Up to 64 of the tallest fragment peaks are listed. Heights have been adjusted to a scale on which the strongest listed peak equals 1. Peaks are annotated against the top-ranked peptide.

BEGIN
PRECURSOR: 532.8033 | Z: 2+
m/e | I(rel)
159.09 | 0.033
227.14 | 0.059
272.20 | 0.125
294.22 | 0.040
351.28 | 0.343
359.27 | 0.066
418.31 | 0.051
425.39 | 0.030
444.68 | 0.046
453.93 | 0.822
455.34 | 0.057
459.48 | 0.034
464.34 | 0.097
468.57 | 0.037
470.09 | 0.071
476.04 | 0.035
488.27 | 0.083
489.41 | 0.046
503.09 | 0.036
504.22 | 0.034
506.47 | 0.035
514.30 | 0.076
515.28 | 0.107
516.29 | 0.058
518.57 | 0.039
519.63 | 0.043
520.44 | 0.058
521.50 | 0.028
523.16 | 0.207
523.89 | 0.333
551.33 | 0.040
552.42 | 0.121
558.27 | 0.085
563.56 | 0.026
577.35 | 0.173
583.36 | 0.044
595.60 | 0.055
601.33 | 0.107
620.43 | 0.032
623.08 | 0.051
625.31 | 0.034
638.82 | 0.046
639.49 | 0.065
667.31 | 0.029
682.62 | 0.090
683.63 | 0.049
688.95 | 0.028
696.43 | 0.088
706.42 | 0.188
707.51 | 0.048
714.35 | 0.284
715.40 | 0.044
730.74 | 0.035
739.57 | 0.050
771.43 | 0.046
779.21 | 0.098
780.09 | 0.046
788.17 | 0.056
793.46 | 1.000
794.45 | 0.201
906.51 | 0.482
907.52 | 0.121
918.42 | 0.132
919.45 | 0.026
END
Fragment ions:
b2 159.09
b3 272.20
y2 294.22
y3 351.28
b4 359.27
y8++ 453.93
y4 464.34
b5 488.27
precursor-H2O++ 523.89
y5 577.35
b6-H2O 583.36
b6 601.33
b7-H2O 696.43
y6 706.42
y6 isotope 707.51
b7 714.35
b7 isotope 715.40
b8 771.43
y7 793.46
y7 isotope 794.45
y8 906.51
y8 isotope 907.52
b9 918.42
b9 isotope 919.45
Possible sequences:
- SAISEILGFK 0.99
Modifications: none | Monoisotopic mass: 1063.5914 Da | Mass error: +0.6 ppm | Matched intensity: 69% | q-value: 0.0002 | Protein match: PAN2-PAN3 deadenylation complex catalytic subunit PAN2 (PAN2, K1PF10) | Residues: 798-807 | Order taken from the database: S1-A2

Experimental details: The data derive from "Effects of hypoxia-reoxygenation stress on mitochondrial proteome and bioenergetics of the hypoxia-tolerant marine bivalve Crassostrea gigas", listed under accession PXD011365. Species sampled: Magallana gigas. Peptides were produced with trypsin as the protease. Fragment masses are of low resolution, good to about 0.5 m/z.